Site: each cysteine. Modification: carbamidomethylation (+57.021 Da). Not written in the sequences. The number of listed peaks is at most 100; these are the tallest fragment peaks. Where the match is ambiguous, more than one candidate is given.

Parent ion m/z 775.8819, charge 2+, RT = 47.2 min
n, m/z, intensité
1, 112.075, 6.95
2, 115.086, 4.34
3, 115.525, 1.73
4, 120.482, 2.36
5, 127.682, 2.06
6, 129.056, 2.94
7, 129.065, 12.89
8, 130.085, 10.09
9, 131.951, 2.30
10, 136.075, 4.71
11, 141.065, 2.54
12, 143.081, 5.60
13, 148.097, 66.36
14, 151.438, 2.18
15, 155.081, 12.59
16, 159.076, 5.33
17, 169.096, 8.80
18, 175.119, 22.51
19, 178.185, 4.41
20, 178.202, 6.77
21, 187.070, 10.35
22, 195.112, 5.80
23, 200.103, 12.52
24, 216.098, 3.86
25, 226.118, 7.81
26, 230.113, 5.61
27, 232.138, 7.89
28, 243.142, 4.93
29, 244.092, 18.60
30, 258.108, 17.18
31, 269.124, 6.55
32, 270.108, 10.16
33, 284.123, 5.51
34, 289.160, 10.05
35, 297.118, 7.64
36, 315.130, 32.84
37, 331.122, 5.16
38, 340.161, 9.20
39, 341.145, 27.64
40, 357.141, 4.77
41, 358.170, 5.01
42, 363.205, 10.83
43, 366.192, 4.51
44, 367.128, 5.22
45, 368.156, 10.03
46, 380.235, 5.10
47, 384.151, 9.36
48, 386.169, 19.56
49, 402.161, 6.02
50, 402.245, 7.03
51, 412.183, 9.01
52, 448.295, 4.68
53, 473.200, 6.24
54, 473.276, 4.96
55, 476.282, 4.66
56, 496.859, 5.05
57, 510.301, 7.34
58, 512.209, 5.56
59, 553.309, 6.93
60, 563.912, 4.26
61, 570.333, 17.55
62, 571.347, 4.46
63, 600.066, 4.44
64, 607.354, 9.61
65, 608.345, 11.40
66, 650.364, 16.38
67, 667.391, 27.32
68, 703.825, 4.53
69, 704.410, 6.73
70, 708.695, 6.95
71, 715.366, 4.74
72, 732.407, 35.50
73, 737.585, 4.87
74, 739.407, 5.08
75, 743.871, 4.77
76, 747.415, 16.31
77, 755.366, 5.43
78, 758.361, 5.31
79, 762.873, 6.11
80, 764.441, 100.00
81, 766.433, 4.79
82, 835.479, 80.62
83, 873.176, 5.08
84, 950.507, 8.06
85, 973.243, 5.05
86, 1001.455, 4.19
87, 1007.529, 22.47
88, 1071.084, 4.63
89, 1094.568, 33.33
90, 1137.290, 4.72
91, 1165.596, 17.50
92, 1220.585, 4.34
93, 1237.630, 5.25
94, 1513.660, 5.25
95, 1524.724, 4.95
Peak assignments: {"175.119": "y1 +R", "232.138": "y2 +G", "289.160": "y3 +G", "402.245": "y4 +L", "473.276": "y5 +A", "570.333": "y6 +P", "667.391": "y7 +P", "764.441": "y8 +P", "835.479": "y9 +A", "950.507": "y10 +D", "1007.529": "y11 +G", "1094.568": "y12 +S", "1165.596": "y13 +A", "129.065": "b2 +AG", "200.103": "b3 +A", "315.130": "b4 +D", "386.169": "b5 +A", "553.309": "y6-NH3", "650.364": "y7-NH3", "747.415": "y8-NH3", "297.118": "b4-H2O", "368.156": "b5-H2O", "358.170": "a5", "115.086": "int AA-CO", "141.065": "int AS-H2O", "143.081": "int AA", "159.076": "int AS", "169.096": "int AP", "187.070": "int AD", "195.112": "int PP", "216.098": "int ASG", "230.113": "int AAS", "244.092": "int GAD", "258.108": "int ADA", "284.123": "int DAP", "331.122": "int ASGD", "341.145": "int GDAP", "363.205": "int APPP"}
Peptide matches: {"AGADAASGDAPPPALGGR": "very high, 99%"}
Mods: none
Formula: C64H103N21O24
Mass error: +0.5 ppm
Matched intensity: 61%
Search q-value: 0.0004
Protein: Inactive phospholipase C-like protein 1 (Plcl1, Q3USB7)
Protein positions: 25-42
Taxon: Mus musculus
Observed mass: 1549.749 Da
Order not fixed by the main ion series: A1-G2

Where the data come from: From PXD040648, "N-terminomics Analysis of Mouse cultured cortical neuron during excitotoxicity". organism=Mus musculus. RIPA lysates, acetone precipitation, reduction/alkylation, light/heavy formaldehyde dimethylation, 1:1 mixing, trypsin digestion, polyglycerol-aldehyde negative selection of N-terminal peptides (TAILS), SDB-RPS desalting, fractionation, LC-MS/MS on LTQ-Orbitrap. Sample details: strain: C57BL/6; material: primary cortical neurons (embryonic, 7 days in vitro); medium: neurobasal medium with B27; extract: N-terminal peptide enrichment (TAILS); fraction: fraction 1. Proteins were cut into peptides with trypsin. Mass spectrometer: LTQ Orbitrap. Fragmentation method: HCD.